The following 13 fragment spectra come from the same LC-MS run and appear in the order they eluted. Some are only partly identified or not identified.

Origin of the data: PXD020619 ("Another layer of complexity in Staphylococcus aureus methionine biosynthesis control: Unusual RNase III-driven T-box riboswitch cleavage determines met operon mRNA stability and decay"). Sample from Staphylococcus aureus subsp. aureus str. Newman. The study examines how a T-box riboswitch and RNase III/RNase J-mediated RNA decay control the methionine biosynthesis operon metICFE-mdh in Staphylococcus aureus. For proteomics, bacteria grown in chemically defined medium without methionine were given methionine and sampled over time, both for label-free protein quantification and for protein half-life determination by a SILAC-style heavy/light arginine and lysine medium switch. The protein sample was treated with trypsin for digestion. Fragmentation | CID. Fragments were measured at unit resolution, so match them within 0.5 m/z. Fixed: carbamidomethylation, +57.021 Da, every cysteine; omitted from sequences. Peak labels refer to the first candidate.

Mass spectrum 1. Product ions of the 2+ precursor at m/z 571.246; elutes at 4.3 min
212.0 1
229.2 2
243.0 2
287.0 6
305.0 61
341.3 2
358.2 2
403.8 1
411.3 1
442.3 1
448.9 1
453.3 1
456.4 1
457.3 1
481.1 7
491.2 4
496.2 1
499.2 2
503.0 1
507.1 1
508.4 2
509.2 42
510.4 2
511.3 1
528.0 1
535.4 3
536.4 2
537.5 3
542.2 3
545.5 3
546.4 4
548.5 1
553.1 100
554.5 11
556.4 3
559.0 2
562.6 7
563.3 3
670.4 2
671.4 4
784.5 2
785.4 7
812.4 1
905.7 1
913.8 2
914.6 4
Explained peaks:
556.4  y(4)
784.5  y(6)
229.2  b(2)
562.6  prec-H2O^2
Putative peptide: NNENNNQER[Label:13C(6)15N(4)] (prob. 75%) or other (prob. 25%)

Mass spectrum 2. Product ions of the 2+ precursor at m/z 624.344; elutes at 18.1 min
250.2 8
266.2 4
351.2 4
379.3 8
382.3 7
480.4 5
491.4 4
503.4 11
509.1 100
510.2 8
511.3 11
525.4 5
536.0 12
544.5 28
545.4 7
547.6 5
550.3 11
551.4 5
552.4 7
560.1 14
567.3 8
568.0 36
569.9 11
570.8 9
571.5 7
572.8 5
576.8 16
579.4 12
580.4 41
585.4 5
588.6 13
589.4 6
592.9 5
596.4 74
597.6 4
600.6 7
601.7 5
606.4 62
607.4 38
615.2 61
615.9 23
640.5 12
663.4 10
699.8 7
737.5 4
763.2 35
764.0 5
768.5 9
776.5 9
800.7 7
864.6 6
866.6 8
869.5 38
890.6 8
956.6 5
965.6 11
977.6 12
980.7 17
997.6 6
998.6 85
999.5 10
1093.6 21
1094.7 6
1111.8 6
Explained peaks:
382.3  y(3)
511.3  y(4)
640.5  y(5)
768.5  y(6)
869.5  y(7)
998.6  y(8)
568.0  y(9)^2
250.2  b(2)
379.3  b(3)
480.4  b(4)
737.5  b(6)
866.6  b(7)
965.6  b(8)
1093.6  b(9)
266.2  y(2)-NH3
351.2  a(3)
615.2  prec-H2O^2
999.5  y(8) 13C
1094.7  b(9) 13C
Putative peptide: LK[Label:13C(6)15N(2)]ETQEEVQK[Label:13C(6)15N(2)] (prob. 99%)

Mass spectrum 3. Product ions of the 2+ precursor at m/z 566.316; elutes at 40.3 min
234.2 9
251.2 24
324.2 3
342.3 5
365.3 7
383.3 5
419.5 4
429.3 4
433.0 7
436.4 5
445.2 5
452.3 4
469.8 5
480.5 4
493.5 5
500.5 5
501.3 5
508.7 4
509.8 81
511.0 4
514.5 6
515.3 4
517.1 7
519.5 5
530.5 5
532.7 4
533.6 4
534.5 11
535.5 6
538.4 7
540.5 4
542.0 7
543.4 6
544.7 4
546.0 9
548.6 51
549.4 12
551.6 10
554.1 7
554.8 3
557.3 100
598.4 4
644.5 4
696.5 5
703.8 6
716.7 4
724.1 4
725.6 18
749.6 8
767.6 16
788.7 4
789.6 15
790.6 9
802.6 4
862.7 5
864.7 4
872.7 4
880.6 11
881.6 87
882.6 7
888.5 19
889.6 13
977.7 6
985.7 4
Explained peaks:
383.3  y(3)
696.5  y(6)
767.6  y(7)
881.6  y(8)
509.8  y(9)^2
251.2  b(2)
365.3  b(3)
436.4  b(4)
862.7  b(8)
977.7  b(9)
234.2  b(2)-NH3
557.3  prec-H2O^2
882.6  y(8) 13C
Putative peptide: IHNAEALLDK[Label:13C(6)15N(2)] (prob. 99%)

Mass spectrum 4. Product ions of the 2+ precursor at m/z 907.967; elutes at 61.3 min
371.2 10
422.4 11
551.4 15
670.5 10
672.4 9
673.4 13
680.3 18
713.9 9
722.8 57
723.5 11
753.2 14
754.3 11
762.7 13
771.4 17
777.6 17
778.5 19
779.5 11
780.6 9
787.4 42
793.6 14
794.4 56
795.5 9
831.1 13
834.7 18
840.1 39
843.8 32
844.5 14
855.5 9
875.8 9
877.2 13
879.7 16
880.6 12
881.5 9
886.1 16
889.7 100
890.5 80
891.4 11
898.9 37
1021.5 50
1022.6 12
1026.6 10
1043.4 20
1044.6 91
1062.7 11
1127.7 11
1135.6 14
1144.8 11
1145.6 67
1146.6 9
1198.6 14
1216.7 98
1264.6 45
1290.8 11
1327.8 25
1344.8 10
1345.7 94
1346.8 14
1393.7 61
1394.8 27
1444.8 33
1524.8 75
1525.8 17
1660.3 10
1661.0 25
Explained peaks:
422.4  y(3)
551.4  y(4)
680.3  y(5)
794.4  y(6)
1044.6  y(8)
1145.6  y(9)
1216.7  y(10)
1345.7  y(11)
673.4  y(11)^2
1444.8  y(12)
722.8  y(12)^2
787.4  y(13)^2
843.8  y(14)^2
879.7  y(15)^2
371.2  b(4)
670.5  b(7)
771.4  b(8)
1021.5  b(10)
1135.6  b(11)
1264.6  b(12)
1393.7  b(13)
1524.8  b(14)
1661.0  b(15)
831.1  b(15)^2
1198.6  y(10)-H2O
898.9  prec-H2O^2
795.5  y(6) 13C
1022.6  b(10) 13C
1146.6  y(9) 13C
1346.8  y(11) 13C
1394.8  b(13) 13C
1525.8  b(14) 13C
Putative peptide: GALEVEATHINEEMK[Label:13C(6)15N(2)]K[Label:13C(6)15N(2)] (prob. 99%)

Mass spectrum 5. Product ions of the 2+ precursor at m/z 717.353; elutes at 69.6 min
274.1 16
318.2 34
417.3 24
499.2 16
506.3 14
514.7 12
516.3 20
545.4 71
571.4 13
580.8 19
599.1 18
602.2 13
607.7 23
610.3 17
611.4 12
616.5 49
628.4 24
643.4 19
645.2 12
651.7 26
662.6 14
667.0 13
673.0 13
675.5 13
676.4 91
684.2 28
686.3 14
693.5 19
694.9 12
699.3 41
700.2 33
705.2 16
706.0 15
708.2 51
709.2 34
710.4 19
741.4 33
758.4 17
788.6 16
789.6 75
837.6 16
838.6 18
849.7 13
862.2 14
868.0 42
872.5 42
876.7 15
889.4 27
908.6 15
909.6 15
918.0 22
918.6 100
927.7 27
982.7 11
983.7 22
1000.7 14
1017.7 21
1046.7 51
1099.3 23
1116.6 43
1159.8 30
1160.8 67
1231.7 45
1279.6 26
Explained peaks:
318.2  y(2)
417.3  y(3)
545.4  y(4)
676.4  y(5)
789.6  y(6)
918.6  y(7)
1046.7  y(8)
1160.8  y(9)
1231.7  y(10)
616.5  y(10)^2
274.1  b(3)
516.3  b(5)
645.2  b(6)
758.4  b(7)
889.4  b(8)
1017.7  b(9)
1116.6  b(10)
1279.6  b(11)
499.2  b(5)-NH3
628.4  b(6)-NH3
741.4  b(7)-NH3
708.2  prec-H2O^2
Putative peptide: MAANQELMQVYK[Label:13C(6)15N(2)] (prob. 99%)

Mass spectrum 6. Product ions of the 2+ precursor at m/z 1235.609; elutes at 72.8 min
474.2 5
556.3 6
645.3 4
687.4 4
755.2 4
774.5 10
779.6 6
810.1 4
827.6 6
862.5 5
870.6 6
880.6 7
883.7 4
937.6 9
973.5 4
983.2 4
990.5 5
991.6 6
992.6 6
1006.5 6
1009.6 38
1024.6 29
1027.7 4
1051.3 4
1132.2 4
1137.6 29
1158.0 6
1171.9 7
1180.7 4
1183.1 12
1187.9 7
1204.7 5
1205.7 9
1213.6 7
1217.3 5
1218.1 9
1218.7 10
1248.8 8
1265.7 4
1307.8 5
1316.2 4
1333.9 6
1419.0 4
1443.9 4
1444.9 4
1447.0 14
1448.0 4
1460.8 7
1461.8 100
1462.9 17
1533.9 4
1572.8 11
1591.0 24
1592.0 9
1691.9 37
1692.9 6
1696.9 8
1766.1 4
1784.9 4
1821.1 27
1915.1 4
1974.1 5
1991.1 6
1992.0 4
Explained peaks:
556.3  y(5)
687.4  y(6)
774.5  y(7)
937.6  y(8)
1024.6  y(9)
1137.6  y(10)
1265.7  y(11)
1461.8  y(13)
1591.0  y(14)
1691.9  y(15)
1821.1  y(16)
1991.1  y(18)
779.6  b(7)
880.6  b(8)
1009.6  b(9)
1205.7  b(11)
1333.9  b(12)
1447.0  b(13)
1533.9  b(14)
1696.9  b(15)
1915.1  b(17)
1006.5  y(9)-H2O
1248.8  y(11)-NH3
1443.9  y(13)-H2O
1444.9  y(13)-NH3
1572.8  y(14)-H2O
862.5  b(8)-H2O
991.6  b(9)-H2O
992.6  b(9)-NH3
1187.9  b(11)-H2O
1766.1  b(16)-H2O
1448.0  b(13) 13C
1462.9  y(13) 13C
1592.0  y(14) 13C
1692.9  y(15) 13C
1992.0  y(18) 13C
Putative peptide: K[Label:13C(6)15N(2)]NTQGIETEPVQLSYSMSAQDK[Label:13C(6)15N(2)] (prob. 99%)

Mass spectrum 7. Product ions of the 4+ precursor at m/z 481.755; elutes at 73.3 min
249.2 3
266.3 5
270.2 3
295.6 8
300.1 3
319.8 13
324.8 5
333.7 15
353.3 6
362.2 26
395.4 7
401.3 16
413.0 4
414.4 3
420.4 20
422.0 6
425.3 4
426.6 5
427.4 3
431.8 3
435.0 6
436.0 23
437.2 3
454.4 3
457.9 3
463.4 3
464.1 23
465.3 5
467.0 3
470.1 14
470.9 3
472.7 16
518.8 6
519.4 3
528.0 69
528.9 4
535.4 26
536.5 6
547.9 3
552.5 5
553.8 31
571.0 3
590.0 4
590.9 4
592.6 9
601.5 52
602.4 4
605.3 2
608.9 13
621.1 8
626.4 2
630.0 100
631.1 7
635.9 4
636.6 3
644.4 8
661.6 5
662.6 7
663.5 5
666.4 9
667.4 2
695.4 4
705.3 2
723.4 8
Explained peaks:
519.4  y(4)
528.0  y(9)^2
601.5  y(10)^2
401.3  y(10)^3
630.0  y(11)^2
464.1  y(12)^3
553.8  y(15)^3
266.3  b(2)
420.4  b(4)
535.4  b(5)
666.4  b(6)
333.7  b(6)^2
723.4  b(7)
362.2  b(7)^2
436.0  b(8)^2
592.6  y(10)-H2O^2
621.1  y(11)-H2O^2
536.5  b(5) 13C
667.4  b(6) 13C
Putative peptide: VR[Label:13C(6)15N(4)]PGDMGFDAVHLNLHK[Label:13C(6)15N(2)] (prob. 99%)

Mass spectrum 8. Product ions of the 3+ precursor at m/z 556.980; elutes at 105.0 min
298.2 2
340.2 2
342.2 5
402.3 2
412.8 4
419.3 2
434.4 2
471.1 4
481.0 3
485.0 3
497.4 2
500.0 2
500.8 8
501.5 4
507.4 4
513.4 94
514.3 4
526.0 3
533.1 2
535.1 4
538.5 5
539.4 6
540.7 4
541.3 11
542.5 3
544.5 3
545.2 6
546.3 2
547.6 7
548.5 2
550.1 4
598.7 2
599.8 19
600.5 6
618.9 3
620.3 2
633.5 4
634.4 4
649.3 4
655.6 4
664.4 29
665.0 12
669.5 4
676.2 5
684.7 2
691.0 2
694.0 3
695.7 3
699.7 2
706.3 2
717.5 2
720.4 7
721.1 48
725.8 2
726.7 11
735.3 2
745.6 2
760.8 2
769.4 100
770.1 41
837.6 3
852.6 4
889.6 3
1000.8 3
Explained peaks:
434.4  y(3)
633.5  y(5)
837.6  y(7)
419.3  y(7)^2
500.8  y(8)^2
599.8  y(10)^2
664.4  y(11)^2
721.1  y(12)^2
769.4  y(13)^2
513.4  y(13)^3
342.2  b(3)
471.1  b(4)
669.5  b(6)
541.3  y(9)-H2O^2
Putative peptide: MPIEVVYGFAQLK[Label:13C(6)15N(2)]R[Label:13C(6)15N(4)] (prob. 99%)

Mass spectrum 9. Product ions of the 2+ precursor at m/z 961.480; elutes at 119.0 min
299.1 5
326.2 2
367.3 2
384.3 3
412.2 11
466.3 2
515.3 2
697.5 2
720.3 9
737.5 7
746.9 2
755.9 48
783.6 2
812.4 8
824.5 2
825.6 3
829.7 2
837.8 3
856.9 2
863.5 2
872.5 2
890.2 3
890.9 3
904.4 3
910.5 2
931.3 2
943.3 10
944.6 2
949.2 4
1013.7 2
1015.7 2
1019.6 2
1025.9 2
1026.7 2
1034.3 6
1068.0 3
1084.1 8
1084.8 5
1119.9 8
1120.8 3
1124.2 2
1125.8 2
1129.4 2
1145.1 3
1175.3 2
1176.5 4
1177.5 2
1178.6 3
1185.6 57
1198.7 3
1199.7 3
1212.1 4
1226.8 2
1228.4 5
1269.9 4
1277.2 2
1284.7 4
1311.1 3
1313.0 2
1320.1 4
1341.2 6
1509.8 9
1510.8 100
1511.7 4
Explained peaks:
515.3  y(4)
872.5  y(7)
1185.6  y(10)
1284.7  y(11)
1510.8  y(13)
755.9  y(13)^2
812.4  y(14)^2
299.1  b(3)
412.2  b(4)
737.5  b(7)
720.3  b(7)-NH3
904.4  b(9)-NH3
384.3  a(4)
1511.7  y(13) 13C
Putative peptide: ANLIPEVPSEEDLSWGR[Label:13C(6)15N(4)] (prob. 90%)

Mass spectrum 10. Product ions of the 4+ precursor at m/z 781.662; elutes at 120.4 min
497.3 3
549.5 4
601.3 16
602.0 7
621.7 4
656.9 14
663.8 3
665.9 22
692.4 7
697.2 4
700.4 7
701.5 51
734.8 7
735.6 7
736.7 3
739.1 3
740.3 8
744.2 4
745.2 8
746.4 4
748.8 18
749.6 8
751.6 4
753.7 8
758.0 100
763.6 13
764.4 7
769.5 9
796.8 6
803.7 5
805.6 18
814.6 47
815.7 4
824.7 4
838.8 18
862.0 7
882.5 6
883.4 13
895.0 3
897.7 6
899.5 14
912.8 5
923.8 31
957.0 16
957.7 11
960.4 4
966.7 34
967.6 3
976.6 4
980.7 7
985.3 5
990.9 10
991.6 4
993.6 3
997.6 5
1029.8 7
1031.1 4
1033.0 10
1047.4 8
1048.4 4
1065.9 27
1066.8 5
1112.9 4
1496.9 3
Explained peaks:
601.3  y(11)^2
701.5  y(13)^2
758.0  y(14)^2
814.6  y(15)^2
899.5  y(17)^2
957.0  y(18)^2
966.7  y(27)^3
549.5  b(5)
769.5  b(7)
882.5  b(8)
897.7  b(17)^2
990.9  b(28)^3
748.8  b(14)^2 or y(14)-H2O^2
805.6  b(15)^2 or y(15)-H2O^2
Putative peptide: LLADK[Label:13C(6)15N(2)]GYLDDVDGLIIAEPTGSGIYYAHK[Label:13C(6)15N(2)] (prob. 99%)

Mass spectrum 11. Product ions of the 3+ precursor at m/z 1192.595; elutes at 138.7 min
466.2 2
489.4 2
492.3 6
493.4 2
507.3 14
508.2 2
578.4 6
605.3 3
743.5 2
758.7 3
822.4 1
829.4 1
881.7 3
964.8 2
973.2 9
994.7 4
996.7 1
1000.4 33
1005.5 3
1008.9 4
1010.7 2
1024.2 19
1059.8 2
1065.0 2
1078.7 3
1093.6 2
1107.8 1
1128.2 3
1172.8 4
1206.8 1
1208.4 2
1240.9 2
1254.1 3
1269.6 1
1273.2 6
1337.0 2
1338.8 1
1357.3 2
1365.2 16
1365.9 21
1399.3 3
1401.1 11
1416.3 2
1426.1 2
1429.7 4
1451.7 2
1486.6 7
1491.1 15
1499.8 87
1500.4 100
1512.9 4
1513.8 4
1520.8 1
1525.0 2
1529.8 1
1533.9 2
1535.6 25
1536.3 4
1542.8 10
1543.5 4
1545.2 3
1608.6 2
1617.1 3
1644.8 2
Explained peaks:
492.3  y(4)
605.3  y(5)
881.7  y(7)
973.2  y(16)^2
1008.9  y(17)^2
1065.0  y(18)^2
1172.8  y(20)^2
1208.4  y(21)^2
1337.0  y(23)^2
1365.2  y(24)^2
1401.1  y(25)^2
1499.8  y(27)^2
1000.4  y(27)^3
1535.6  y(28)^2
1024.2  y(28)^3
1617.1  y(29)^2
507.3  b(4)
578.4  b(5)
1005.5  b(19)^2
1486.6  b(27)^2
1491.1  y(27)-H2O^2
1542.8  b(28)^2 or b(15)-H2O
493.4  y(4) 13C
508.2  b(4) 13C
Putative peptide: [Delta:H(2)C(2)]-LGFYAPTAGQEASQLASQYALEKEDYILPGYR (prob. 80%) or other (prob. 20%)

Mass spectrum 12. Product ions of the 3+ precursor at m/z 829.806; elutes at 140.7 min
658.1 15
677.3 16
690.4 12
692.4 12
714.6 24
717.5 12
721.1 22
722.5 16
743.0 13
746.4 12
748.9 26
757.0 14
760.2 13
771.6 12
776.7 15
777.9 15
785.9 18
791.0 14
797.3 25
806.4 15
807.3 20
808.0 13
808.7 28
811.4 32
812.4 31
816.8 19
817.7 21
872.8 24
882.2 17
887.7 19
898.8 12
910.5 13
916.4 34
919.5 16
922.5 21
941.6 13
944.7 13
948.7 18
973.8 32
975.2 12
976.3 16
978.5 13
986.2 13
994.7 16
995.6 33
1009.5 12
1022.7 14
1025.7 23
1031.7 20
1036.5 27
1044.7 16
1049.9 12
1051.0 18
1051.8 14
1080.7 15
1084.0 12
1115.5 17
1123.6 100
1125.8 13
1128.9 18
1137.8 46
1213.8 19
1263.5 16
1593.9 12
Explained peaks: none made
Putative peptide: no reliable match

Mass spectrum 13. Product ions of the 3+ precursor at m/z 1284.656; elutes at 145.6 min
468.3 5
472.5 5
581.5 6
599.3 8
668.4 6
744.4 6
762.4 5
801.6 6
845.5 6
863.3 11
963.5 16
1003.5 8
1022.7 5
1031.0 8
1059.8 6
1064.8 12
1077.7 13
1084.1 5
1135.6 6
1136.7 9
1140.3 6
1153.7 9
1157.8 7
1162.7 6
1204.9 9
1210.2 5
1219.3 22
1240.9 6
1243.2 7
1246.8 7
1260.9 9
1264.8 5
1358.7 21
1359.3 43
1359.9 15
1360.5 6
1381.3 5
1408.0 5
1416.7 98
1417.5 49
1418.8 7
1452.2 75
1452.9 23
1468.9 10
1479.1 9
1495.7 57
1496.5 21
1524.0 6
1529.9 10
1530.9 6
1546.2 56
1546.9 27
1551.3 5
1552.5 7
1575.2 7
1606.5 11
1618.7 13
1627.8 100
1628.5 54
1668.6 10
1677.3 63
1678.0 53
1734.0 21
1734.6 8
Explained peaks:
1077.7  y(8)
1416.7  y(11)
1529.9  y(12)
1140.3  y(19)^2
1260.9  y(21)^2
1358.7  y(23)^2
1452.2  y(25)^2
1495.7  y(26)^2
1546.2  y(27)^2
1031.0  y(27)^3
1627.8  y(28)^2
1677.3  y(29)^2
599.3  b(6)
762.4  b(7)
863.3  b(8)
1136.7  b(11)
581.5  b(6)-H2O
744.4  b(7)-H2O
845.5  b(8)-H2O
1003.5  b(10)-H2O
1618.7  y(28)-H2O^2 or y(28)-NH3^2
1417.5  y(11) 13C
1530.9  y(12) 13C
Putative peptide: TGDLIVYTSADPVLQIAAHEDIIPLEELYDICEK[Label:13C(6)15N(2)] (prob. 90%)